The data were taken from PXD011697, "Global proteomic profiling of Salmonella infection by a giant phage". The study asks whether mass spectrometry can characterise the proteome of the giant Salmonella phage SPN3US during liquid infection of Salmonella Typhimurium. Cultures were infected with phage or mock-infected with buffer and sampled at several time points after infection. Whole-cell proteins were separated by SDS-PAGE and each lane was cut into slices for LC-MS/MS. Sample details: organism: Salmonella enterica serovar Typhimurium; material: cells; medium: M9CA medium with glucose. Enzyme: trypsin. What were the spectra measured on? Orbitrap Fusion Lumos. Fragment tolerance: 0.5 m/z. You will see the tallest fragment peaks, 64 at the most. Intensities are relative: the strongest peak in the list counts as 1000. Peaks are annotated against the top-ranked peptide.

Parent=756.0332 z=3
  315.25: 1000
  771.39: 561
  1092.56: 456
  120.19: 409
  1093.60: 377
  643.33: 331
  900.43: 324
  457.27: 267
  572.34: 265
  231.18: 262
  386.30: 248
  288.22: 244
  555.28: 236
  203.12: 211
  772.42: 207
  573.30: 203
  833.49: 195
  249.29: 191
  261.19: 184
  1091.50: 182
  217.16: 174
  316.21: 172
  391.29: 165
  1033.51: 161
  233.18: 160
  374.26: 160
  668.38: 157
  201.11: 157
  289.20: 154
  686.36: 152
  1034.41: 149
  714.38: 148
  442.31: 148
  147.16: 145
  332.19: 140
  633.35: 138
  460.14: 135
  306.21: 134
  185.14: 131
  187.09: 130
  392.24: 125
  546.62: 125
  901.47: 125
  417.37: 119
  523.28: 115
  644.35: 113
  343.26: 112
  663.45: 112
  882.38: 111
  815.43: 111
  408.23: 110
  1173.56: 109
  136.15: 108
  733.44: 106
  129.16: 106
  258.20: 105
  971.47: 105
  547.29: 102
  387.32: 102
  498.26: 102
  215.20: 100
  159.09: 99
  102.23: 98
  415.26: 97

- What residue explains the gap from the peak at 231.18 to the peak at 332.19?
  A residue mass of 101.05, that of threonine (T), matches the observed gap of 101.01.

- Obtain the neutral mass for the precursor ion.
  With 1.00728 as the proton mass, (m/z − 1.00728) × 3 = 2265.078 Da.

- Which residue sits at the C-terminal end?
  The residue is lysine (K).

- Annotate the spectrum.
  120.19 imm(F), 129.16 y1-H2O, 147.16 y1, 203.12 a2, 231.18 b2, 315.25 y3, 332.19 b3, 386.30 y4, 457.27 y5, 555.28 b6-H2O or y6-NH3, 572.34 y6, 643.33 y7, 644.35 y7 isotope, 668.38 b7-H2O, 686.36 b7, 714.38 y8, 771.39 y9, 772.42 y9 isotope, 815.43 b8-H2O, 833.49 b8, 900.43 y10, 901.47 y10 isotope, 971.47 y11, 1173.56 y13

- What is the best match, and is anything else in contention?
  TETGALIM(+15.99)IFDSAEGAADAAPAK
Certainty: 0.99

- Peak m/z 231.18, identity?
  The peak at m/z 231.18 belongs to b2, i.e. the first 2 residues (TE), charge 1+.

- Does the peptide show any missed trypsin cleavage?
  No.

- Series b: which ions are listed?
  b2, b3, b7 and b8.

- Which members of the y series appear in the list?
  y1, y3, y4, y5, y6, y7, y8, y9, y10, y11 and y13.